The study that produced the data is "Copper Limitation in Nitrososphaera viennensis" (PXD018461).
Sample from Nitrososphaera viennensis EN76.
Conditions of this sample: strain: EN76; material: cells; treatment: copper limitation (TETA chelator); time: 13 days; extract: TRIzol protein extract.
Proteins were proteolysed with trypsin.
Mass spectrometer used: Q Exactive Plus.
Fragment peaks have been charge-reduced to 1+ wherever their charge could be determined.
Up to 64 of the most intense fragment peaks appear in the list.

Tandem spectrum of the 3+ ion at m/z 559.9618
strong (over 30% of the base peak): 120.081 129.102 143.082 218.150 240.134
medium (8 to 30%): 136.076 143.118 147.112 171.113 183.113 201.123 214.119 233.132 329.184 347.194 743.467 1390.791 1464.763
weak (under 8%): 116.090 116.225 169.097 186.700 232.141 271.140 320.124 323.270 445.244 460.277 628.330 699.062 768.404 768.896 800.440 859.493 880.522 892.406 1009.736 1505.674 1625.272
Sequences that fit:
1) [Carbamyl]-VAGFDQHHGLLLEKA - 85%
Modified residues: carbamylation on the N-terminus
Formula: C75H116N22O22
Theoretical neutral mass: 1676.8635 Da
Precursor error: +0.1 ppm
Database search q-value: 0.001
Taxon: Nitrososphaera viennensis
Measured neutral mass: 1676.864 Da
Residues the ladder does not order: F4-H7, G9-L11, K14-A15
Fragment assignments: y2 at 218.150, y3 at 347.194, y4 at 460.277, y7 at 743.467, y8 at 880.522, y13 at 1464.763, y14(2+) at 768.404, b1 at 143.082, b2 at 214.119, b3 at 271.140, y2-NH3 at 201.123, y3-H2O at 329.184, internal GL-CO at 143.118, internal GL at 171.113, internal GFD at 320.124, Imm-F at 120.081